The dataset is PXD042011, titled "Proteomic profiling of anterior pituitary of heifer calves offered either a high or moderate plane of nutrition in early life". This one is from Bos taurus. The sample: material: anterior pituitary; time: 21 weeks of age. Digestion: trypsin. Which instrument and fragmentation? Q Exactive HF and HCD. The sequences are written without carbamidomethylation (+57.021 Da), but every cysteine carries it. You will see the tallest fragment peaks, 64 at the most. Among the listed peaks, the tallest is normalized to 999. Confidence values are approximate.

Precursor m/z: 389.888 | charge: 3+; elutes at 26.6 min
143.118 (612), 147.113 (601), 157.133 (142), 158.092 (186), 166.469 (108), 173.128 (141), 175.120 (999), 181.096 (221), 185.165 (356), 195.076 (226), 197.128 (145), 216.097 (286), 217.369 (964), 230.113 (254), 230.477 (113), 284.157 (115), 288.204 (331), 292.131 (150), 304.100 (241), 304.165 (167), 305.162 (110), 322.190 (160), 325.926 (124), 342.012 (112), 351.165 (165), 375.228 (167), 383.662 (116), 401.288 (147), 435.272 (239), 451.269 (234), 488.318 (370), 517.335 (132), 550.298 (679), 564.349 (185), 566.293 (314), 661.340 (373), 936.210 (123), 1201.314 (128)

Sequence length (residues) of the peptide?
It contains 10 residues.

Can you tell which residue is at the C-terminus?
Arginine (R).

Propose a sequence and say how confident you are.
DHTLVNSLIR (0.99)

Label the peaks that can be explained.
175.120 = y1, 288.204 = y2, 401.288 = y3, 488.318 = y4, 566.293 = b5, 158.092 = y1-17, 451.269 = internal HTLV

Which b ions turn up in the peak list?
b5.